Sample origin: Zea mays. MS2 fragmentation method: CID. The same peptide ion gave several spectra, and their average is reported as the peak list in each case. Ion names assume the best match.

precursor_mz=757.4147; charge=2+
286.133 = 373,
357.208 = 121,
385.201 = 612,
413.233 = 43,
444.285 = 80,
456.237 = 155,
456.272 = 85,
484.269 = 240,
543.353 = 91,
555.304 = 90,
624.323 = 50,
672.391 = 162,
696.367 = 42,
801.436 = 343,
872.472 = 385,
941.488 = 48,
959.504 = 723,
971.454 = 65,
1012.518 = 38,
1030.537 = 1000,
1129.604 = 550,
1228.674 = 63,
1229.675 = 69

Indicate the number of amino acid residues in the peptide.
15 residues in total.

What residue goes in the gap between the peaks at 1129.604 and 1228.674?
The two peaks differ by 99.070; this matches valine (V), residue mass 99.068.

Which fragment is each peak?
444.285 [y4] | 543.353 [y5 +V] | 672.391 [y6 +E] | 801.436 [y7 +E] | 872.472 [y8 +A] | 959.504 [y9 +S] | 1030.537 [y10 +A] | 1129.604 [y11 +V] | 1228.674 [y12 +V] | 286.133 [b3 +ADV] | 385.201 [b4 +V] | 484.269 [b5 +V] | 555.304 [b6 +A] | 971.454 [b10] | 941.488 [y9-18] | 1012.518 [y10-18] | 624.323 [b7-18] | 357.208 [a4] | 456.272 [a5] | 413.233 [internal DVVV] | 1229.675 [y12 13C]

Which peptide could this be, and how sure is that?
ADVVVASAEEVVVAR (confidence 99%)

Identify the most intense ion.
The signal at m/z 1030.537 corresponds to y10, namely the last 10 residues (ASAEEVVVAR), charge 1+.

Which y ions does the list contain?
y4, y5, y6, y7, y8, y9, y10, y11 and y12.